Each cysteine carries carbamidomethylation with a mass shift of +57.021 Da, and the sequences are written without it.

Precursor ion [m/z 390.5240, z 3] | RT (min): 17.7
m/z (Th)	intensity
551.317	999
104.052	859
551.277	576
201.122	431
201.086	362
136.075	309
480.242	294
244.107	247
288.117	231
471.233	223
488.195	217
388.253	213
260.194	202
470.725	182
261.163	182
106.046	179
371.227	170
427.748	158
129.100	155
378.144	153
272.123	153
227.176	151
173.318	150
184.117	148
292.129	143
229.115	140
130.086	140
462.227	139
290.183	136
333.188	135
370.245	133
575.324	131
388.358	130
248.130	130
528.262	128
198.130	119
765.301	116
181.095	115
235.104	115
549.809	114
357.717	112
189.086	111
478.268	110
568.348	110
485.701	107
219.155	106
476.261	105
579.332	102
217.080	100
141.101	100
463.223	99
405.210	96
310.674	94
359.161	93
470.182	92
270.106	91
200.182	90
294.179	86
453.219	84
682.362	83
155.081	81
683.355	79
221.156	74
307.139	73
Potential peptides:
1) AEAESMYQIK | fairly high, 90%
PTMs: none | Molecular formula: C50H80N12O18S | Calculated monoisotopic mass: 1168.5434 Da | Precursor mass error: +5.8 ppm | Matched intensity: 40% | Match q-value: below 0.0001 | Taxon: Homo sapiens | Observed mass: 1168.550 Da
Interpreted peaks: y2 (260.194) | y3 (388.253) | y4 (551.317) | y5 (682.362) | b2 (201.086) | b3 (272.123) | b5 (488.195) | y1-H2O (129.100) | y1-NH3 (130.086) | y3-H2O (370.245) | y3-NH3 (371.227) | b5-H2O (470.182) | int(AES-H2O) (270.106) | int(AES) (288.117) | int(YQI) (405.210) | immonium M (104.052) | immonium Y (136.075)

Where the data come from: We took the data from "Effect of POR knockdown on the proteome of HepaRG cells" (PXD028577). Sampled organism(s): Homo sapiens. Sample details: strain: HepaRG; material: differentiated HepaRG cells. Enzyme: trypsin. The instrument used was 6550 iFunnel Q-TOF LC/MS.